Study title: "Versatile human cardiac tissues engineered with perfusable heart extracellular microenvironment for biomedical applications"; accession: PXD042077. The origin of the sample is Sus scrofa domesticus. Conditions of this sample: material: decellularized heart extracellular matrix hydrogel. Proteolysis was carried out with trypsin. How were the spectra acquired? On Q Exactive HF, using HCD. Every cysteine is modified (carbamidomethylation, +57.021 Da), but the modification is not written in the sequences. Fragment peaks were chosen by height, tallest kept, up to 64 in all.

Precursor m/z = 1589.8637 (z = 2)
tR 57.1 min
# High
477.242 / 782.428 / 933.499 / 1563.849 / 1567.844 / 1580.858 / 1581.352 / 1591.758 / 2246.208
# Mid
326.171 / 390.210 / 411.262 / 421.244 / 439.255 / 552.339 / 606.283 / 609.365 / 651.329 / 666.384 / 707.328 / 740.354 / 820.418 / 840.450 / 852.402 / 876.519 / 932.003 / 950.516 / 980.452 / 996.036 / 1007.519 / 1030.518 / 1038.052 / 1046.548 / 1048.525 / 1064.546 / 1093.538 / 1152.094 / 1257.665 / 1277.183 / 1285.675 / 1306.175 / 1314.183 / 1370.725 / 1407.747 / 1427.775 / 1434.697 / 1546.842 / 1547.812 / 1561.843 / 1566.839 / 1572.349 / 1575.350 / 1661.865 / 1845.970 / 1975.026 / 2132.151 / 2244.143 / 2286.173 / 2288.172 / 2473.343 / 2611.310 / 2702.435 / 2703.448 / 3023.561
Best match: (pyro)-QLTLLGGPIPNTGAALDFVLRDILTESAGSR
Assignment confidence: 0.99
Other contenders: none
Mods: cyclisation to pyroglutamate on the N-terminus | Theoretical neutral mass: 3177.7034 Da | Error: +3.0 ppm | Explained intensity: 64% | Bond coverage: 17 of 30 | Order not shown by the fragments: Q1-T3, P8-I9, P10-N11, G13-A14, A15-D17, F18-R21, A28-R31
Fragment annotation: y4 at 390.210 | y5 at 477.242 | y6 at 606.283 | y7 at 707.328 | y8 at 820.418 | y9 at 933.499 | y10 at 1048.525 | y14 at 1563.849 | y17(2+) at 932.003 | y19(2+) at 996.036 | y20(2+) at 1046.548 | y22(2+) at 1152.094 | y25(2+) at 1285.675 | y26(2+) at 1314.183 | y27(2+) at 1370.725 | b3 at 326.171 | b4 at 439.255 | b5 at 552.339 | b6 at 609.365 | b7 at 666.384 | b9 at 876.519 | b22 at 2246.208 | b26 at 2702.435 | y10-H2O at 1030.518 | y14-NH3 at 1546.842 | y15-NH3 at 1661.865 | y17-NH3 at 1845.970 | y20-NH3(2+) at 1038.052 | y22-NH3 at 2286.173 | y25-NH3(2+) at 1277.183 | b4-H2O at 421.244 | a4 at 411.262 | precursor-H2O(2+) at 1580.858 | precursor-NH3(2+) at 1581.352 | b26 isotope at 2703.448